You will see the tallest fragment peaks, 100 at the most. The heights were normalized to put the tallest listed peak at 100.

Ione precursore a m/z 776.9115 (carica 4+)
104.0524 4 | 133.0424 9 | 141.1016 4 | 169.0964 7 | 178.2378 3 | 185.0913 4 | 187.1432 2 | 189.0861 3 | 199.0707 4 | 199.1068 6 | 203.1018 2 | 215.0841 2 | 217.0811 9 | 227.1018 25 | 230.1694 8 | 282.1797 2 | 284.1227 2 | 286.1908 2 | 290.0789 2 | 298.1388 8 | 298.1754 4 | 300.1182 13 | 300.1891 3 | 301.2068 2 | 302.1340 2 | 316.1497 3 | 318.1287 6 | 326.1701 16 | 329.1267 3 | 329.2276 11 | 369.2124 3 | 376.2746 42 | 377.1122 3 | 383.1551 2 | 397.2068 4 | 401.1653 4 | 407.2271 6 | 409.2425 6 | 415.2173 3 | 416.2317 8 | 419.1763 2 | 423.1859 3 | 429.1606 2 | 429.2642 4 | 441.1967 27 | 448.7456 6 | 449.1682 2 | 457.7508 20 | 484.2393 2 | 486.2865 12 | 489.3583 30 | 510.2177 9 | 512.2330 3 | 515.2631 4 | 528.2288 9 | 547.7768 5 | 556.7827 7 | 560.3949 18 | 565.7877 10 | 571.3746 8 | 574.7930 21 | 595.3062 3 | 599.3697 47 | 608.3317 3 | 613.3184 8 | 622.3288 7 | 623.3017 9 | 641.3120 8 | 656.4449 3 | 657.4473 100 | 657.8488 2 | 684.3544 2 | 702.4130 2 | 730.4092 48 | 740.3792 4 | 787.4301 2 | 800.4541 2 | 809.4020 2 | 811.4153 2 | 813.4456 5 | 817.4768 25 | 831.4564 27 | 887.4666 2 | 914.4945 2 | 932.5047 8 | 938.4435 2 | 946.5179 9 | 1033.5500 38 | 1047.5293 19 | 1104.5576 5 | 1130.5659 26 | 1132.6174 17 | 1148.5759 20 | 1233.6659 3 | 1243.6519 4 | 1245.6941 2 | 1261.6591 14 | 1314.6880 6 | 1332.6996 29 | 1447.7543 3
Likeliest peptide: [TMT6plex]-AQGIMTTDTLAPEVDSLVSEC[Carbamidomethyl]PALK[TMT6plex]
Match probability: 99%
Next best: none
PTMs: a TMT 6/10/11-plex tag on the N-terminus, carbamidomethylation on C21 and a TMT 6/10/11-plex tag on K25
Chemical formula: C128[13C]8H228N30[15N]2O45S2
Backbone bonds with an ion: 21 of 24
Protein: medium-chain acyl-CoA ligase (ACSM1, A0ABI7Z394)
Taxon: Felis catus
Neutral mass: 3103.617 Da
Residues whose order the peaks leave open: P12-V14, D15-S16
Fragment matches: 376.27 [y1]; 489.36 [y2]; 560.39 [y3]; 657.45 [y4]; 329.23 [y4++]; 817.48 [y5]; 409.24 [y5++]; 946.52 [y6]; 1033.55 [y7]; 1132.62 [y8]; 1245.69 [y9]; 1447.75 [y11]; 301.21 [b1]; 429.26 [b2]; 486.29 [b3]; 599.37 [b4]; 730.41 [b5]; 831.46 [b6]; 932.50 [b7]; 1047.53 [b8]; 1148.58 [b9]; 1261.66 [b10]; 1332.70 [b11]; 800.45 [y5-NH3]; 813.45 [b6-H2O]; 914.49 [b7-H2O]; 1130.57 [b9-H2O]; 1243.65 [b10-H2O]; 1314.69 [b11-H2O]; 571.37 [a4]; 702.41 [a5]; 1233.67 [a10]; 141.10 [AP-CO internal]; 169.10 [AP internal]; 185.09 [TT-H2O internal]; 189.09 [TD-CO internal]; 199.07 [TD-H2O internal]; 199.11 [PE-CO internal]; 203.10 [TT internal]; 217.08 [TD internal]; 227.10 [PE internal]; 282.18 [LAP internal]; 284.12 [VDS-H2O internal]; 290.08 [EC[Carbamidomethyl] internal]; 298.14 [APE internal]; 300.12 [TTD-H2O internal]; 300.19 [SLV internal]; 302.13 [VDS internal]; 316.15 [DSL internal]; 318.13 [TTD internal]; 326.17 [PEV internal]; 329.13 [C[Carbamidomethyl]PA internal]; 377.11 [SEC[Carbamidomethyl] internal]; 397.21 [APEV internal]; 415.22 [VDSL internal]; 419.18 [TTDT internal]; 441.20 [PEVD internal]; 449.17 [MTTD internal]; 528.23 [PEVDS internal]; 641.31 [PEVDSL internal]; 104.05 [M immonium]; 133.04 [C(cam) immonium]; 230.17 [tag ion]

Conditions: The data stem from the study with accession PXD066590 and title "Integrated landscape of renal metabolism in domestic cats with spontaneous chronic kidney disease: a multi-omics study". Material from Felis catus was analysed. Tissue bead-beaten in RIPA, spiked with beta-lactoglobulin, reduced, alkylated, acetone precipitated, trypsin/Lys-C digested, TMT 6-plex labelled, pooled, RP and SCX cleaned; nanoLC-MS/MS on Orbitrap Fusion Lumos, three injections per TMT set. Recorded for this sample: material: kidney cortex. The digest was prepared with trypsin. Tandem mass spectra were obtained on Orbitrap Fusion Lumos.